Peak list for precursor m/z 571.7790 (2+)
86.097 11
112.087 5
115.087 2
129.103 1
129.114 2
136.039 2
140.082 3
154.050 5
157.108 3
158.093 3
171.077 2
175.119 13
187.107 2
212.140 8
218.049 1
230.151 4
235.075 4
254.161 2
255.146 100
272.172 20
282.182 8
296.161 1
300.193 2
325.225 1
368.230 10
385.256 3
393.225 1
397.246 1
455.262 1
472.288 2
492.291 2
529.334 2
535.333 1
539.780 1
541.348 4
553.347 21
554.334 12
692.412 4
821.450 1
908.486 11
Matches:
1) SM[Oxidation]SETVVFAR, 0.90
Modifications: oxidation on M2; Calculated mass: 1141.5438 Da; Precursor error: -0.3 ppm; Share of listed intensity explained: 18%; Bonds covered: 6 of 9; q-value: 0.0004; Residues whose order the peaks leave open: S1-M2, T5-V6, F8-A9
Annotation:
ion	m/z
imm(R-NH3)	112.087
imm(R)	129.114
y1-H2O	157.108
y1-NH3	158.093
b2-CH4SO	171.077
y1	175.119
b2	235.075
y3	393.225
y4	492.291
parent-CH4SO++	539.780
y6	692.412
y7	821.450
y8	908.486

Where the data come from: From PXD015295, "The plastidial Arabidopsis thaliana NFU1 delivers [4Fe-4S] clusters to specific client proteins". The sample was sourced from Arabidopsis thaliana. The protease used was trypsin. The instrument was Q Exactive. Multiply charged fragments may be listed at their singly charged m/z, since the data were charge-deconvoluted.